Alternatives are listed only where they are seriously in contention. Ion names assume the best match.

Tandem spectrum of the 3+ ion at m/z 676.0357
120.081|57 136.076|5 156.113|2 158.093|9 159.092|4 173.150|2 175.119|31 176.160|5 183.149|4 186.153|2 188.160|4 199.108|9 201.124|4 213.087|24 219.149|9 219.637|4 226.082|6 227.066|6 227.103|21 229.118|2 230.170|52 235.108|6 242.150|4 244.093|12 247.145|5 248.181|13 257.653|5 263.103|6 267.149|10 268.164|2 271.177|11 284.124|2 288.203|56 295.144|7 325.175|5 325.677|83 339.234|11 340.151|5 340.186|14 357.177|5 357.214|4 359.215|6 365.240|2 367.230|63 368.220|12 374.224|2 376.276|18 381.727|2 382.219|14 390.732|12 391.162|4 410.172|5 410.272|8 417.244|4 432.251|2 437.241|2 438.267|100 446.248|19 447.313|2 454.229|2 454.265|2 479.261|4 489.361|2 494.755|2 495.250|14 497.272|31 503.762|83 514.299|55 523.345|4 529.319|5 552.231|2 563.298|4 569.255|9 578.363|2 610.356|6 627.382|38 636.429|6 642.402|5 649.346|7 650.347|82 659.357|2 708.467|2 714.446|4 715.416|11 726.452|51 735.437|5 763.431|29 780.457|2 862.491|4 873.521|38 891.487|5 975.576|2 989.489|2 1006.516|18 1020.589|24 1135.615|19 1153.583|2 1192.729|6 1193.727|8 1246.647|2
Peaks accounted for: 175.119 = y1 +R | 288.203 = y2 +L | 417.244 = y3 +E | 514.299 = y4 +P | 257.653 = y4^2+ | 627.382 = y5 +L | 726.452 = y6 +V | 873.521 = y7 +F | 1020.589 = y8 +F | 1135.615 = y9 +D | 367.230 = b1 +[+229.1629]-H | 438.267 = b2 +A | 219.637 = b2^2+ | 268.164 = b3^2+ +P | 650.347 = b4 +D | 325.677 = b4^2+ | 763.431 = b5 +L | 382.219 = b5^2+ | 891.487 = b6 +Q | 446.248 = b6^2+ | 1006.516 = b7 +D | 503.762 = b7^2+ | 1153.583 = b8 +F | 158.093 = y1-NH3 | 271.177 = y2-NH3 | 497.272 = y4-NH3 | 610.356 = y5-NH3 | 1246.647 = y10-NH3 | 437.241 = b6-H2O^2+ | 989.489 = b7-NH3 | 494.755 = b7-H2O^2+ | 495.250 = b7-NH3^2+ | 339.234 = a1 | 410.272 = a2 | 735.437 = a5 | 199.108 = int(PE-CO) | 201.124 = int(DL-CO) | 213.087 = int(PD) | 219.149 = int(FV-CO) | 227.103 = int(PE) | 229.118 = int(DL) | 235.108 = int(DF-CO) | 242.150 = int(LQ) | 244.093 = int(QD) | 247.145 = int(FV) | 263.103 = int(DF) | 267.149 = int(FF-CO) | 284.124 = int(APD) | 295.144 = int(FF) | 340.186 = int(LPE) | 357.177 = int(DLQ) | 391.162 = int(QDF) | 410.172 = int(DFF) | 454.229 = int(PDLQ) | 569.255 = int(PDLQD) | 120.081 = imm(F) | 230.170 = cleaved tag
Best hit: [+229.1629]-HAPDLQDFFVLPELR
Match probability: 99%
Chemical formula: C92[13C]4H145N22[15N]O25 | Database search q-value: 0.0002 | From protein: Sorting nexin-21 (SNX21, Q969T3) | Organism: Homo sapiens | Measured neutral mass: 2025.085 Da

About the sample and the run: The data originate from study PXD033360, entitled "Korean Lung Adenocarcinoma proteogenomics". Species: Homo sapiens. The sample: material: lung tissue; clinical group: never-smoker lung adenocarcinoma without EGFR or ALK alteration; extract: tryptic peptides, high-pH reversed-phase fraction, global proteome; fraction: 1. The proteins had been digested by trypsin. MS instrument: Q Exactive | fragmentation: HCD.